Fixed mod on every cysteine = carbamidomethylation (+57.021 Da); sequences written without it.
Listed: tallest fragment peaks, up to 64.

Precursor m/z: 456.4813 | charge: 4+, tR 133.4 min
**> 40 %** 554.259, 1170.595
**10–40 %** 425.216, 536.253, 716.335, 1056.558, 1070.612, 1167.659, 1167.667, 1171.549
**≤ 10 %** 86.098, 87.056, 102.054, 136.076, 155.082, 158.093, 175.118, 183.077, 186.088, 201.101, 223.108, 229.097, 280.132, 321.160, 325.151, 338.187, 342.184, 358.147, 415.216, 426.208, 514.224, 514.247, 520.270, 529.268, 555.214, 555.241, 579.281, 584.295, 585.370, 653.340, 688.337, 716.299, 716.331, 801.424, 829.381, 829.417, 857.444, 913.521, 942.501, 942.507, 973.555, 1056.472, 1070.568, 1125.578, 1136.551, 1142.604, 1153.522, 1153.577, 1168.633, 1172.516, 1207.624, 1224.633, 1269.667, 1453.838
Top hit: NAQHQHILNNVESYR (confidence 0.99)
Elemental formula: C77H119N27O25
Calculated monoisotopic mass: 1821.8870 Da
Precursor mass error: +5.0 ppm
Explained intensity: 64%
Bond coverage: 11 of 14
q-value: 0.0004
Neutral mass: 1821.896 Da
Explained peaks: 175.118: y1; 338.187: y2; 425.216: y3; 554.259: y4; 653.340: y5; 186.088: b2; 579.281: b5; 716.331: b6; 829.417: b7; 415.216: b7++; 942.501: b8; 1056.558: b9; 1170.595: b10; 1269.667: b11; 321.160: y2-NH3; 536.253: y4-H2O; 520.270: b9-NH3++; 1153.577: b10-NH3; 87.056: a1; 158.093: a2; 688.337: a6; 801.424: a7; 1142.604: a10; 201.101: internal NN-CO; 229.097: internal NN; 342.184: internal LNN; 86.098: imm(L/I); 102.054: imm(E); 136.076: imm(Y)

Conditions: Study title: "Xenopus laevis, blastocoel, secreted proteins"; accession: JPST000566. Organism(s): Xenopus laevis. The digestion used trypsin.